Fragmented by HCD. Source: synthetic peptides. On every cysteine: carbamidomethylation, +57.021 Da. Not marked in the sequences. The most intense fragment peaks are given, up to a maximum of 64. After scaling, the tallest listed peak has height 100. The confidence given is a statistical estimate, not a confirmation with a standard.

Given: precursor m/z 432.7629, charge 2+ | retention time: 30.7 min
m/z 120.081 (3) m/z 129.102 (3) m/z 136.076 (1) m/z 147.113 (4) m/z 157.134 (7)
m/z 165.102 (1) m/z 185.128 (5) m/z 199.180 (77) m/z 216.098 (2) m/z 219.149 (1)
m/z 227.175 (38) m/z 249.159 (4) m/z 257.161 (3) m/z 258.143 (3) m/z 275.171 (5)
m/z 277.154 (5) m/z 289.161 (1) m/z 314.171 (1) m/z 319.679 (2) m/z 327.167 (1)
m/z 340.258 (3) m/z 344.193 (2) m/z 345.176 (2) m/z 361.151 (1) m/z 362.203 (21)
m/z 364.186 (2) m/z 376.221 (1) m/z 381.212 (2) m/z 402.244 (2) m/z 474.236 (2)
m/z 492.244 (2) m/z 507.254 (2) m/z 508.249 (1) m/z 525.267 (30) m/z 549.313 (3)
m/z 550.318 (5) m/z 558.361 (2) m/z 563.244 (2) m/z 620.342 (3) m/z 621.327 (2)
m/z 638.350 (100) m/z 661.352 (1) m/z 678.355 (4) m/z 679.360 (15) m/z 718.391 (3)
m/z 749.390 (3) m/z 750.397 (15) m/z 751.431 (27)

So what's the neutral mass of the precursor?
Subtract 1.00728 from the m/z and multiply the result by 2: 863.511 Da.

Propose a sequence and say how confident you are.
* LLLYSQK [99%]

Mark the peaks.
y1: 147.11
y2: 275.17
y3: 362.20
y4: 525.27
y5: 638.35
y5^2+: 319.68
y6: 751.43
y6^2+: 376.22
b2: 227.18
b3: 340.26
y1-H2O: 129.10
y2-H2O: 257.16
y2-NH3: 258.14
y3-H2O: 344.19
y3-NH3: 345.18
y4-H2O: 507.25
y5-H2O: 620.34
y5-NH3: 621.33
a2: 199.18
internal SQ: 216.10
internal LY-CO: 249.16
internal LY: 277.15
internal LYS: 364.19
internal LYSQ: 492.24
imm Y: 136.08
Probable co-eluting peptide: IAEFLNR, charge 2, m/z 431.74; its peaks: b2 185.13, y2 289.16, b3 314.17, y3 402.24, y4 549.31, y5 678.36, y6 749.39